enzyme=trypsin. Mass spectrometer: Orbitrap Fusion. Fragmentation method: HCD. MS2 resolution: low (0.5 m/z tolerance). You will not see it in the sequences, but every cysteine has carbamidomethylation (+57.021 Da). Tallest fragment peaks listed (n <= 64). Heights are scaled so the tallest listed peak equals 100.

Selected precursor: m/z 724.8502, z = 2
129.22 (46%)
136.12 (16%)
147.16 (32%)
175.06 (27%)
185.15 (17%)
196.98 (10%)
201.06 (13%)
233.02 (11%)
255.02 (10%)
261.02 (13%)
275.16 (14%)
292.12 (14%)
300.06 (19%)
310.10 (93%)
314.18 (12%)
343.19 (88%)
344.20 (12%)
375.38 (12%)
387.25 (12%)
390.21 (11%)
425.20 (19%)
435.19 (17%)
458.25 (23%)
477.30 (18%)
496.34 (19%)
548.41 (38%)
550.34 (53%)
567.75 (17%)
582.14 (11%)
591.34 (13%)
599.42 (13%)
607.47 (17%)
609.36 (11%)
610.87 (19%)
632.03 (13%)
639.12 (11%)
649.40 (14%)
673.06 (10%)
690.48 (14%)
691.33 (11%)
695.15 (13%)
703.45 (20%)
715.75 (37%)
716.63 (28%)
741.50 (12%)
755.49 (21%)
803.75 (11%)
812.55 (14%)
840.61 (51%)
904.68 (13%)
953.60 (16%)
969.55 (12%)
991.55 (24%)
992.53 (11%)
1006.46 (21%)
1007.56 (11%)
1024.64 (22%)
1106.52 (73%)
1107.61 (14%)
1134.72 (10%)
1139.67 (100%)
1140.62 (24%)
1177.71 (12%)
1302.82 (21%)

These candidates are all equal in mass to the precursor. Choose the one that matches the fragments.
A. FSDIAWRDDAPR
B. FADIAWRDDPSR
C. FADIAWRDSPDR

Select A (FSDIAWRDDAPR).

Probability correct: 95%
Fragment matches:
m/z 175.06: y1
m/z 343.19: y3
m/z 458.25: y4
m/z 550.34: y9(2+)
m/z 991.55: b8
m/z 1106.52: b9
m/z 435.19: a4
m/z 715.75: parent-18(2+)
m/z 992.53: b8+i
m/z 1107.61: b9+i